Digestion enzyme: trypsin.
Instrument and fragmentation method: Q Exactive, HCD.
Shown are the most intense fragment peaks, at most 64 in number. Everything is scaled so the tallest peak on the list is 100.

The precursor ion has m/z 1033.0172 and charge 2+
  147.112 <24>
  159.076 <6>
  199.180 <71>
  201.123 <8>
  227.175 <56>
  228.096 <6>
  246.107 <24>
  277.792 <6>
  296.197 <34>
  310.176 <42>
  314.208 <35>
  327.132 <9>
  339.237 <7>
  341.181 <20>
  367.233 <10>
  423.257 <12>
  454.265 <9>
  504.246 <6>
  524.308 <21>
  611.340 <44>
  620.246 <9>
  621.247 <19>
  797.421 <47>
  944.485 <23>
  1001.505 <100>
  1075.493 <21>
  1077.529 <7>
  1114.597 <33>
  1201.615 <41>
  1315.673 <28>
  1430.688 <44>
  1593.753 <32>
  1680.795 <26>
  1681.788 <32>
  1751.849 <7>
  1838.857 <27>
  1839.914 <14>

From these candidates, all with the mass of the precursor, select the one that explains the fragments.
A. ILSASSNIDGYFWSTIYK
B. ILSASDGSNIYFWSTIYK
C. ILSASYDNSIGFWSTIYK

Answer: C

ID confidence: near certain
Peak assignments: y1 (147.112), SA internal (159.076), a2 (199.180), LS internal (201.123), b2 (227.175), SAS-H2O internal (228.096), SAS internal (246.107), b3-H2O (296.197), y2 (310.176), b3 (314.208), b4-H2O (367.233), y3 (423.257), b5-H2O (454.265), y4 (524.308), y5 (611.340), y6 (797.421), y7 (944.485), y8 (1001.505), y9 (1114.597), y10 (1201.615), y11 (1315.673), y12 (1430.688), y13 (1593.753), y14 (1680.795), y14 isotope (1681.788), y15 (1751.849), y16 (1838.857)